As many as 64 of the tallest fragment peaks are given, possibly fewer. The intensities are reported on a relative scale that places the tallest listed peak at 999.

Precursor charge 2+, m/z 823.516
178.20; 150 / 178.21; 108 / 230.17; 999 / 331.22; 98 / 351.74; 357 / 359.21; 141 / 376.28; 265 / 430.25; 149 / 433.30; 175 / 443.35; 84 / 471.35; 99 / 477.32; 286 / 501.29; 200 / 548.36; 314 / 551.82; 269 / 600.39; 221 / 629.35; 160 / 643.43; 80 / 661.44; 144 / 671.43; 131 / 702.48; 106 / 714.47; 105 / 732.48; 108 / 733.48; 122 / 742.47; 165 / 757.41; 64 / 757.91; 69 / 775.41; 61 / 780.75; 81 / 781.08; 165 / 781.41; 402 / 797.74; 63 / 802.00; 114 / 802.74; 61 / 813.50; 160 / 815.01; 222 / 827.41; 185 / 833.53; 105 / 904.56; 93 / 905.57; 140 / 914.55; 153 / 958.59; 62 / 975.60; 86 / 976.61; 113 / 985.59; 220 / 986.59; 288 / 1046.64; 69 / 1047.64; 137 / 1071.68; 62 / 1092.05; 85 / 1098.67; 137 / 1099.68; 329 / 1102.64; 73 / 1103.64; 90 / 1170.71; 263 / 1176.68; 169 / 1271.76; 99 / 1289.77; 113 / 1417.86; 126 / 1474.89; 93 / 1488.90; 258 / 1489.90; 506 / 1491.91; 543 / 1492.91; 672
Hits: {"K(+229.16)LEAAATALATK(+229.16)": "90%", "(+229.16)-KLEAAATALATK(+229.16)": "5%"}
These differ only in where the modification sits.
Modified residues: a TMT 6/10/11-plex tag on K1 and a TMT 6/10/11-plex tag on K12; Formula: C68[13C]8H134N16[15N]2O21; Backbone bonds with an ion: 10 of 11; Protein match: Large ribosomal subunit protein uL4 (Rpl4, Q9D8E6); Protein's organism: Mus musculus; Observed mass: 1645.017 Da
Ion assignments under the best match:
230.17	cleaved tag
376.28	y1+
443.35	a2+
471.35	b2+
477.32	y2+
548.36	y3+
600.39	b3+
643.43	y4-H2O+
661.44	y4+
671.43	b4+
714.47	y5-H2O+
732.48	y5+
742.47	b5+
813.50	b6+
833.53	y6+
904.56	y7+
914.55	b7+
975.60	y8+
985.59	b8+
1046.64	y9+
1098.67	b9+

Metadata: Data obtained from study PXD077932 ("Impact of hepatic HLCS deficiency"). The sample was obtained from Mus musculus. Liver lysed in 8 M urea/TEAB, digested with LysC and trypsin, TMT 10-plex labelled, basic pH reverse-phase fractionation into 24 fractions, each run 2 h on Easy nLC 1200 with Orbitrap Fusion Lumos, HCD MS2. Conditions of this sample: run type: fraction series; material: liver; genotype: Hlcs floxed; time: 24 h fasted; tmt mix: eGFP-injected control and iCre-injected Hlcs liver knockout; fraction: 9. Enzyme used for proteolysis: trypsin. Peptides were fragmented with HCD and the spectra were recorded on Orbitrap Fusion Lumos.